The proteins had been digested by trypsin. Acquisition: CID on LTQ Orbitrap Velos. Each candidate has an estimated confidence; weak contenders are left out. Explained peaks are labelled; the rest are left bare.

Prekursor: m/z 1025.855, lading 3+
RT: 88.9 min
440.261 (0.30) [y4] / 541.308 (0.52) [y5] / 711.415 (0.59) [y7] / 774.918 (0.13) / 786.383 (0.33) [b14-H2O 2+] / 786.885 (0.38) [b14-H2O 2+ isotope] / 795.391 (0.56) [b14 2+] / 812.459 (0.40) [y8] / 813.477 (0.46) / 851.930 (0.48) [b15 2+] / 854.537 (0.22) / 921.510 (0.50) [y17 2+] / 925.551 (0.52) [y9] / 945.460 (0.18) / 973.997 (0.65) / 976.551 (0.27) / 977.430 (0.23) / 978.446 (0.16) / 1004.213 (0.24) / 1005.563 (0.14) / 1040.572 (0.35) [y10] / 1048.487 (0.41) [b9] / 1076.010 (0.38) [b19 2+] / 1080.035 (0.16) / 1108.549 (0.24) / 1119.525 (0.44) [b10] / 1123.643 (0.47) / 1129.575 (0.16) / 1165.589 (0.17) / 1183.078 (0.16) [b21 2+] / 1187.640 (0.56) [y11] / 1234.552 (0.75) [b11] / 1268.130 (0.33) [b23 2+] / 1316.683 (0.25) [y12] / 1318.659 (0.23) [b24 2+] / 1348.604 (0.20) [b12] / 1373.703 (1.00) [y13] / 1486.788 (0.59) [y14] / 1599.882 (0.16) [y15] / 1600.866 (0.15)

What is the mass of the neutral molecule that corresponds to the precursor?
Subtract 1.00728 from the m/z and multiply the result by 3: 3074.543 Da.

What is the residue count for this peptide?
Length: 28 residues.

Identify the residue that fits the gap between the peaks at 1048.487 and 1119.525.
For a gap of 71.038, the match is alanine (A), with residue mass 71.037.

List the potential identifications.
VFQGEREMAADNKLLGEFDLTGITPAPR - very strong, 99%

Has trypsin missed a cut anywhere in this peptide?
n = 2; after R6 and K13.

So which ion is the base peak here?
At m/z 1373.703 the ion is y13, which denotes the last 13 residues (GEFDLTGITPAPR), charge 1+.

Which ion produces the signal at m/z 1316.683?
The ion y12 accounts for m/z 1316.683: the last 12 residues (EFDLTGITPAPR), charge 1+.

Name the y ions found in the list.
y4, y5, y7, y8, y9, y10, y11, y12, y13, y14, y15 and y17.